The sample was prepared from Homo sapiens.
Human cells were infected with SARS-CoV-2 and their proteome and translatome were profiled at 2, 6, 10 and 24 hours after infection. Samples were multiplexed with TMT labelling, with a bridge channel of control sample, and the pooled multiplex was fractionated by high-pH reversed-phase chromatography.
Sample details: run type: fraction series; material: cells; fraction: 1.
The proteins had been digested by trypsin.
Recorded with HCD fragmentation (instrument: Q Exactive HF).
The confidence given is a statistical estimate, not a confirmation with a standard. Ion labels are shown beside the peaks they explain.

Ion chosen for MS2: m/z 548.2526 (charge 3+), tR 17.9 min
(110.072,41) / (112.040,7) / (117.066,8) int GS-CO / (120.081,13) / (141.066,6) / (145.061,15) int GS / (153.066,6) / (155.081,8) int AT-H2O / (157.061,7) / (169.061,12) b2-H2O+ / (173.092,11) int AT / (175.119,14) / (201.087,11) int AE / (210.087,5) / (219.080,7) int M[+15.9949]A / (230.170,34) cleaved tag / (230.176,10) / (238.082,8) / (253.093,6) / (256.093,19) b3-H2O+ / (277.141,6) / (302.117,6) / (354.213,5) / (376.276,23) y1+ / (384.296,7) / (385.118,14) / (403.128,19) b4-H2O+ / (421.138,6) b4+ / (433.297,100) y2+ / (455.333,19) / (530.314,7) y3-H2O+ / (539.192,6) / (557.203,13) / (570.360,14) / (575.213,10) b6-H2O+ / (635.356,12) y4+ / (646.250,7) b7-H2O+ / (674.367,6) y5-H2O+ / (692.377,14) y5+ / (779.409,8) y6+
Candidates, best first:
* [+42.0106]-SGSM[+15.9949]ATAEASGSDGK[+229.1629] 90%
Elemental formula: C61[13C]4H108N17[15N]O29S | Monoisotopic mass: 1641.7355 Da | Error: +0.3 ppm | Share of listed intensity explained: 61% | Protein match: Cytochrome b5 type B (CYB5B, O43169) | Residues: 2-16 | Species: Homo sapiens | Observed mass: 1641.736 Da